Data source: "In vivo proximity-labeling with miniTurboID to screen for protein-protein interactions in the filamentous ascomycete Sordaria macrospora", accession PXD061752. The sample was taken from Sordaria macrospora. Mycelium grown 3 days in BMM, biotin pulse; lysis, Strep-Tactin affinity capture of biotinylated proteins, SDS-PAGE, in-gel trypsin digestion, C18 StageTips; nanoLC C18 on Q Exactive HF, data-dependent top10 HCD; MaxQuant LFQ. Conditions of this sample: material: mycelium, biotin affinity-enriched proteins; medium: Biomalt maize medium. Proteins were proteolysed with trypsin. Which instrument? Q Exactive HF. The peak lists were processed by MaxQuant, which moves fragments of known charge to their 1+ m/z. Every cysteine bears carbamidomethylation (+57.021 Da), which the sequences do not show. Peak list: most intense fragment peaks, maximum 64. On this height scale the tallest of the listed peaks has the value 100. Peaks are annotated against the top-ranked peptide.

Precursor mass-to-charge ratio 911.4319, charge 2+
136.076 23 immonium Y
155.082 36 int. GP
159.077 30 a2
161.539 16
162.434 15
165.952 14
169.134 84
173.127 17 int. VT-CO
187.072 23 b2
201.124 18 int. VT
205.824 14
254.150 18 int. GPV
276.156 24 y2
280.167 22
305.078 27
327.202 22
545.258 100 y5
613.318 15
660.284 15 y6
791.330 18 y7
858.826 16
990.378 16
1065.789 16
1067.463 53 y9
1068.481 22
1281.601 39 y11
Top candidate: DATGPVTIYLMDGPDEK - 90%
Modified residues: none | Chemical formula: C79H124N18O29S | Calculated mass: 1820.8502 Da | Precursor mass error: -0.5 ppm | Cleavages seen: 7 of 16 | Organism: Sordaria macrospora | Measured neutral mass: 1820.849 Da